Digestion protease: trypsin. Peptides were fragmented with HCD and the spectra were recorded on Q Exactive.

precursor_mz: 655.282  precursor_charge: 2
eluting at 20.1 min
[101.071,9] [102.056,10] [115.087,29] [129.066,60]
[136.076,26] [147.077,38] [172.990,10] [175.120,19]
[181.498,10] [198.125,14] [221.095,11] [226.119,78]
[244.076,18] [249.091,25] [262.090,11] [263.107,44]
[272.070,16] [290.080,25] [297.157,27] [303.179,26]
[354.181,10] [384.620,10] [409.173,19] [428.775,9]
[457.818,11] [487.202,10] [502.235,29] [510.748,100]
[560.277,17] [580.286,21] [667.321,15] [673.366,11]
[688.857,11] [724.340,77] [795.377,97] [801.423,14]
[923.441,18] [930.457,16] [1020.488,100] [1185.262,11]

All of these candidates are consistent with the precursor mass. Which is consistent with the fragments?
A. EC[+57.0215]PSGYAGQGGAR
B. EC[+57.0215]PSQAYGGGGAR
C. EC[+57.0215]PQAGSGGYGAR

Option C.

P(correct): 0.99
Assignments:
- 1020.488: y11
- 510.748: y11^2
- 795.377: y9
- 226.119: internal PQ
- 724.340: y8
- 129.066: internal AG
- 502.235: y11-NH3^2
- 297.157: internal PQA
- 136.076: Imm-Y
- 303.179: y3
- 290.080: b2
- 580.286: y6
- 175.120: y1
- 923.441: y10
- 272.070: b2-H2O
- 667.321: y7
- 198.125: internal PQ-CO
- 221.095: internal GY
- 262.090: a2
- 102.056: a1
- 354.181: internal PQAG
- 101.071: Imm-Q